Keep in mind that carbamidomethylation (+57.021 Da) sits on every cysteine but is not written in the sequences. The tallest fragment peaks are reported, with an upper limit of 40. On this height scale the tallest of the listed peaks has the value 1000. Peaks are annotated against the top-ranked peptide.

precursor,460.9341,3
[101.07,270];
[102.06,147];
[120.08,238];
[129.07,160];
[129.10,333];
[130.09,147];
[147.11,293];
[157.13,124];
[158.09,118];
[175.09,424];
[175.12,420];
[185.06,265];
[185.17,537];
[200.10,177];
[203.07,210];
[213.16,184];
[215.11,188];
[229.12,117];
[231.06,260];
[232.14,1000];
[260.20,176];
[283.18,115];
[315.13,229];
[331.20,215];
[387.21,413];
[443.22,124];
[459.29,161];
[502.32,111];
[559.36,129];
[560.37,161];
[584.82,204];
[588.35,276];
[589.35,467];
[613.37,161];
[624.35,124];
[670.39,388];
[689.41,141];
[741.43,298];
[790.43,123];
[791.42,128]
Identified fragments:
m/z 102.06: immonium E
m/z 129.10: y1-H2O
m/z 130.09: y1-NH3
m/z 147.11: y1
m/z 185.17: a2
m/z 213.16: b2
m/z 283.18: PGK internal
m/z 315.13: AEN internal
m/z 331.20: y3
m/z 459.29: y4
m/z 584.82: y12^2+
m/z 613.37: y6
m/z 670.39: y7
m/z 741.43: y8
Peptide call: VLAENLAGPGKPSK 99%
Calculated mass: 1379.7773 Da
Mass error: +2.3 ppm
Matched intensity: 35%
Bonds covered: 7 of 13
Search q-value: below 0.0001
Protein match: Titin (TTN, Q8WZ42)
Location: 14884-14897
Taxon: Homo sapiens
Order not shown by the fragments: V1-L2, A3-L6, P9-G10, P12-S13

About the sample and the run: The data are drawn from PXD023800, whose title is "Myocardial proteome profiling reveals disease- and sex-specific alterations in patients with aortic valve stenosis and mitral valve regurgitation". Source species: Homo sapiens. Sample conditions: run type: pooled QC; method: Q Exactive HF-X, label-free data-dependent acquisition, unfractionated. The protease used was trypsin. Precursors were fragmented using HCD.